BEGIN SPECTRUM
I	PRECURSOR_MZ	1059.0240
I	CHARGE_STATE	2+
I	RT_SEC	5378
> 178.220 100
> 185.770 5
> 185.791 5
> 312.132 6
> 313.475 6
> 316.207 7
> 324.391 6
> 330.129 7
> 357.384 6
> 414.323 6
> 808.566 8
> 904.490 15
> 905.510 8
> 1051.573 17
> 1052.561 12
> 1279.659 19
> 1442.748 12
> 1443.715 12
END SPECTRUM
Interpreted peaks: y7 = 904.49 | y8 +F = 1051.57 | y10 +DI = 1279.66 | y11 +Y = 1442.75 | internal AEE = 330.13
Sequence: ITAEEMYDIFGK[GG]YGPIR 90%
Calculated mass: 2116.0299 Da | Precursor mass error: +1.7 ppm | Intensity explained: 27% | Species: Homo sapiens | Observed mass: 2116.033 Da

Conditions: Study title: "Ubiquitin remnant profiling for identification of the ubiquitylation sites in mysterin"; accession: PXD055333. The sample was obtained from Homo sapiens. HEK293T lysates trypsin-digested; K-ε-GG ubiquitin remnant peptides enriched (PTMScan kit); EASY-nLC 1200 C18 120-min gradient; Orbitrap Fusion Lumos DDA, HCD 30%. Experimental condition: strain: HEK293T; material: cells; genotype: mysterin RING finger mutant (H4014N) overexpression; extract: K-ε-GG ubiquitin remnant peptide enrichment. Protein cleavage by trypsin. Instrument: Orbitrap Fusion Lumos (fragmentation by HCD).